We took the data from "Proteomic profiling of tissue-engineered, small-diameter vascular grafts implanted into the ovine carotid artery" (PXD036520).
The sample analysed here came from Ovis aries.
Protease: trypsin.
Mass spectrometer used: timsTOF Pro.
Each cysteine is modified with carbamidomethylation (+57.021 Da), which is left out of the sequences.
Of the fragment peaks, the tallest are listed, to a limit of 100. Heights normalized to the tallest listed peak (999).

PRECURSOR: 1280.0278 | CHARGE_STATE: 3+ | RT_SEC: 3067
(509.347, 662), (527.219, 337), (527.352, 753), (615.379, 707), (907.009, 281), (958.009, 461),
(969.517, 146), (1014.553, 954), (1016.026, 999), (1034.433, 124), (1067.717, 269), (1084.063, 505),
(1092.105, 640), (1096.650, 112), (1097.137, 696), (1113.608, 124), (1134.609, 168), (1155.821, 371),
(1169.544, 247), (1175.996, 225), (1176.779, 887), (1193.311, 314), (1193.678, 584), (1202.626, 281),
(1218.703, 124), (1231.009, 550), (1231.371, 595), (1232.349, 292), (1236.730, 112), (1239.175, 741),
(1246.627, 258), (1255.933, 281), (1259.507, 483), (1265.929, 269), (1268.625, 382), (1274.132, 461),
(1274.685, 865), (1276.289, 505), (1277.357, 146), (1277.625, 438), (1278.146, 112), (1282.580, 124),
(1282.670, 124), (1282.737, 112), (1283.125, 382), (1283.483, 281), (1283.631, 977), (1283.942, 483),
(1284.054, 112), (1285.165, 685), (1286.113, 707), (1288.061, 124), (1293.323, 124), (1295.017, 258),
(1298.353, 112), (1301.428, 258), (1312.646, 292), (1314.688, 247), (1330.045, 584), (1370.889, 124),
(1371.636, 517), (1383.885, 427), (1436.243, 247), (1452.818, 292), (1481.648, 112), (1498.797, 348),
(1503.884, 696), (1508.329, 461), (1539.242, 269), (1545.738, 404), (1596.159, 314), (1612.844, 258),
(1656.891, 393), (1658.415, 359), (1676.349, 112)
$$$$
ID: AKLTISPDYAYGATGHPGIIPPNATLIFDVELLKLE 60%
Measured neutral mass: 3837.062 Da
Peak identities: b5-H2O 509.347 | b5 527.352 | y20²⁺ 1096.650 | y22²⁺ 1193.678 | y10 1218.703 | y13 1503.884 | y30²⁺ 1612.844